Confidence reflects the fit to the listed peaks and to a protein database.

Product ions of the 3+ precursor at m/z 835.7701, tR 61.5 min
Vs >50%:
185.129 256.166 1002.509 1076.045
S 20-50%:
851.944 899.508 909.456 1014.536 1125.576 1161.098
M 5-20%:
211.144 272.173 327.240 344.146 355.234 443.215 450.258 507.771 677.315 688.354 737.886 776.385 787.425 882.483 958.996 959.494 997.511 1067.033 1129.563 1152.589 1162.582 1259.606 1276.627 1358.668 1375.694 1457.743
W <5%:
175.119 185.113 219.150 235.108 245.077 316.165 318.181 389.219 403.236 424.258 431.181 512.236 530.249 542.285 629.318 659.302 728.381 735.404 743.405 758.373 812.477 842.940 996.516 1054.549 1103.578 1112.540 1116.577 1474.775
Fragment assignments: 175.119 [y1+], 272.173 [y2+], 812.477 [y7+], 899.508 [y8+], 450.258 [y8++], 1014.536 [y9+], 507.771 [y9++], 1129.563 [y10+], 1276.627 [y11+], 1375.694 [y12+], 688.354 [y12++], 1474.775 [y13+], 737.886 [y13++], 787.425 [y14++], 851.944 [y15++], 909.456 [y16++], 958.996 [y17++], 1002.509 [y18++], 1076.045 [y19++], 1125.576 [y20++], 1161.098 [y21++], 185.129 [b2+], 256.166 [b3+], 355.234 [b4+], 882.483 [y8-NH3+], 996.516 [y9-H2O+], 997.511 [y9-NH3+], 1112.540 [y10-NH3+], 1259.606 [y11-NH3+], 1358.668 [y12-NH3+], 1457.743 [y13-NH3+], 842.940 [y15-H2O++], 1067.033 [y19-H2O++], 1116.577 [y20-H2O++], 1152.589 [y21-NH3++], 327.240 [a4+], 235.108 [FS internal], 245.077 [DE internal], 318.181 [AVF internal], 344.146 [VDE internal], 431.181 [SVDE internal], 443.215 [VDEV internal], 959.494 [y17++ 13C]
Peptide: ALAVFSVDEVVVFDDSPVSTRPR, confident, 99%
Share of listed intensity explained: 89%
Protein's organism: Gibberella zeae
Precursor neutral mass: 2504.288 Da

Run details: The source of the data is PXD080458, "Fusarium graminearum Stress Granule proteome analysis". The sample was sourced from Fusarium graminearum. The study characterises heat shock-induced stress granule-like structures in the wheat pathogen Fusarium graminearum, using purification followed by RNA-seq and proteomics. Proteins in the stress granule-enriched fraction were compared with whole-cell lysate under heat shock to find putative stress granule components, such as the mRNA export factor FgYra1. Sample conditions: extract: stress granule-enriched fraction. The peptides result from digestion with trypsin. Instrument | Q Exactive.